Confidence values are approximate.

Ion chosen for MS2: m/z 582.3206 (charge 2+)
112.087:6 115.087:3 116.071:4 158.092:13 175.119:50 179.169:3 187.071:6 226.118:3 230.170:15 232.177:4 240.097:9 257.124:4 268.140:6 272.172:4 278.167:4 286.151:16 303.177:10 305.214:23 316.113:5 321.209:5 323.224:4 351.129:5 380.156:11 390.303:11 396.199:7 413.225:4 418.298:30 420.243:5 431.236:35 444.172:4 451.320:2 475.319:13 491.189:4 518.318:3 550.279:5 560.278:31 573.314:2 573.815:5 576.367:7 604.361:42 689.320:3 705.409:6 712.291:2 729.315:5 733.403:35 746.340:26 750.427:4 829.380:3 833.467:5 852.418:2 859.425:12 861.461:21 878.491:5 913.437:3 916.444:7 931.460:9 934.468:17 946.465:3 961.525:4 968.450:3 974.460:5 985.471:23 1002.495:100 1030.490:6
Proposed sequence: [+304.2071]-LGEEQQR - 0.99
Formula: C42[13C]7H83N13[15N]2O17; Theoretical neutral mass: 1162.6267 Da; Mass error: -0.0 ppm; Share of listed intensity explained: 56%; Protein's organism: Mus musculus; Observed mass: 1162.627 Da; Residues whose order the peaks leave open: none
Identified fragments:
112.087 → imm. R-NH3
158.092 → y1-NH3
175.119 → y1
187.071 → internal GE
257.124 → internal QQ
286.151 → y2-NH3
303.177 → y2
305.214 → tag ion
316.113 → internal GEE
390.303 → a1
413.225 → y3-H2O
418.298 → b1
431.236 → y3
444.172 → internal GEEQ
475.319 → b2
560.278 → y4
573.314 → parent-H2O 2+
576.367 → a3
604.361 → b3
689.320 → y5
705.409 → a4
729.315 → y6-NH3
733.403 → b4
746.340 → y6
833.467 → a5
861.461 → b5

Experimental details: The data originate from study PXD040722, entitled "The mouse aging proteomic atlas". Taxon: Mus musculus. The protease here was trypsin. Analysis was carried out on Orbitrap Fusion Lumos.